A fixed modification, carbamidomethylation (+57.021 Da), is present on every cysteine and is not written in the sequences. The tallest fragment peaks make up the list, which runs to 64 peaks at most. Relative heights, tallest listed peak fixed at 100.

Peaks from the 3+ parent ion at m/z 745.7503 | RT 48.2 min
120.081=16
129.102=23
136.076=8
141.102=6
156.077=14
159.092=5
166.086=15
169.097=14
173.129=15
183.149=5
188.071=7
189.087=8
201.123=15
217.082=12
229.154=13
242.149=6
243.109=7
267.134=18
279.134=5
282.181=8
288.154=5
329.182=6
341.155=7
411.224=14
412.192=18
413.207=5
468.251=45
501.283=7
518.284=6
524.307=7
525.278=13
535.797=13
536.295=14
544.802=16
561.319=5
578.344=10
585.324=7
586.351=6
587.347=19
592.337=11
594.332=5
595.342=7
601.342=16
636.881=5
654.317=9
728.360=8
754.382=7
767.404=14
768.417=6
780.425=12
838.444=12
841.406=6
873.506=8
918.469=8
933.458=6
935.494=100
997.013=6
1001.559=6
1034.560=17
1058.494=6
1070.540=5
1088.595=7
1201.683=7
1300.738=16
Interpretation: SEKKISSIQSIVPALEIANAH
Confidence in the match: 0.99
Mods: none
Molecular formula: C98H167N27O32
Explained intensity: 67%
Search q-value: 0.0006
Protein's organism: Homo sapiens
Precursor neutral mass: 2234.229 Da
Cleavage: one end was not made by the enzyme
Order taken from the database: S1-E2, K3-I5, S6-I8, N19-A20
Fragment ions: y(9) at 935.494 | y(9)^2 at 468.251 | y(4) at 412.192 | y(10) at 1034.560 | b(10)^2 at 544.802 | b(11)^2 at 601.342 | b(12) at 1300.738 | internal IS at 201.123 | internal IS-CO at 173.129 | b(10)-NH3^2 at 536.295 | y(1) at 156.077 | internal PA at 169.097 | internal PALE at 411.224 | y(7) at 767.404 | b(10)-H2O^2 at 535.797 | y(5) at 525.278 | b(2) at 217.082 | y(8) at 838.444 | b(11)-H2O^2 at 592.337 | y(6) at 654.317 | y(9)-NH3 at 918.469 | a(2) at 189.087 | internal PAL at 282.181 | b(8) at 873.506 | internal PALEI at 524.307 | y(3) at 341.155 | b(11) at 1201.683 | b(9)^2 at 501.283 | b(10) at 1088.595 | internal PALEIA at 595.342 | internal IQ at 242.149 | b(5) at 586.351 | b(9) at 1001.559 | internal PA-CO at 141.102 | internal SIQ at 329.182 | internal ISS at 288.154

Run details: The biological material was derived from Homo sapiens. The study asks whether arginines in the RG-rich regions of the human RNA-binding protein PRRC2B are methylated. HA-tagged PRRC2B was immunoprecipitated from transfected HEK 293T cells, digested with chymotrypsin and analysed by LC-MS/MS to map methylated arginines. The sample: strain: HEK 293T; extract: chymotrypsin digest. Digested with chymotrypsin. These are HCD spectra acquired on Q Exactive.